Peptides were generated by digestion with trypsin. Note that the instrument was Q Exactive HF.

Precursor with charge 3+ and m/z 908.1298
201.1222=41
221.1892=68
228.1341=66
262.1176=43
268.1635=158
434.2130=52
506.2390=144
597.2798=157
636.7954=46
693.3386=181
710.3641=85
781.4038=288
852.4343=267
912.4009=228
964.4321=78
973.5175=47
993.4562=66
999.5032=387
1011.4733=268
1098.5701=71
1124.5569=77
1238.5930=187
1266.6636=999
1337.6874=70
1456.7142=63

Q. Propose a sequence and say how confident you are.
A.
1. IPDGTGEQNVLNFAPAVFAALYMQR (99%)

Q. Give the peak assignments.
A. [(228.1341, "internal LN"), (262.1176, "internal NF"), (268.1635, "internal PAV"), (434.2130, "y3"), (597.2798, "y4"), (693.3386, "y5-NH3"), (710.3641, "y5"), (781.4038, "y6"), (852.4343, "y7"), (912.4009, "b9"), (993.4562, "b10-H2O"), (999.5032, "y8"), (1011.4733, "b10"), (1098.5701, "y9"), (1124.5569, "b11"), (1238.5930, "b12"), (1266.6636, "y11"), (1337.6874, "y12"), (1456.7142, "b14")]

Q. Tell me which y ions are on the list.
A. y3, y4, y5, y6, y7, y8, y9, y11 and y12.

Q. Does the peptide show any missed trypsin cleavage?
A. It has none.

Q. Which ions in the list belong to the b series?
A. b9, b10, b11, b12 and b14.